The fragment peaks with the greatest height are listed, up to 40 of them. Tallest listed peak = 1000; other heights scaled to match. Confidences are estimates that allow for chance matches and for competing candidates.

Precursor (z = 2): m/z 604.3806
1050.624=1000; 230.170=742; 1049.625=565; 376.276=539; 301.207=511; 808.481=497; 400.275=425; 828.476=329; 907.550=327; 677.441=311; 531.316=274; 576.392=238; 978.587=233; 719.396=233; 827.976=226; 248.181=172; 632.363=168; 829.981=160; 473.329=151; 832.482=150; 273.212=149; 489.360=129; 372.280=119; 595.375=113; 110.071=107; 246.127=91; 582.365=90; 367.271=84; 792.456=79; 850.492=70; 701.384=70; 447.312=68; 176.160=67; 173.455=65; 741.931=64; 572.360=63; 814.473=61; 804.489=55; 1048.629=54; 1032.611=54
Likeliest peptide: [TMT6plex]-AVMTSIK[TMT6plex]
Confidence: 0.99
Modifications: a TMT 6/10/11-plex tag on the N-terminus and a TMT 6/10/11-plex tag on K7
Formula: C48[13C]8H100N10[15N]2O14S
Calculated monoisotopic mass: 1206.7412 Da
Precursor mass error: +4.5 ppm
Share of listed intensity explained: 57%
Bonds covered: 6 of 6
Source protein: Isoleucine--tRNA ligase, cytoplasmic (IARS1, P41252)
Location: 911-917
Measured neutral mass: 1206.747 Da
Identified fragments: 230.17 tag ion | 376.28 y1 | 301.21 b1 | 808.48 y5 | 400.28 b2 | 907.55 y6 | 677.44 y4 | 531.32 b3 | 576.39 y3 | 719.40 b5 | 632.36 b4 | 832.48 b6 | 273.21 a1 | 489.36 y2 | 372.28 a2 | 595.38 precursor-H2O++ | 701.38 b5-H2O | 814.47 b6-H2O | 804.49 a6

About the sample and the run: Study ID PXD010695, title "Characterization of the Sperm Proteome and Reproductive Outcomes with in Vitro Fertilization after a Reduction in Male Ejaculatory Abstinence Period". The sample was obtained from Homo sapiens. Enzyme: trypsin. MS instrument: Orbitrap Fusion | fragmentation: HCD.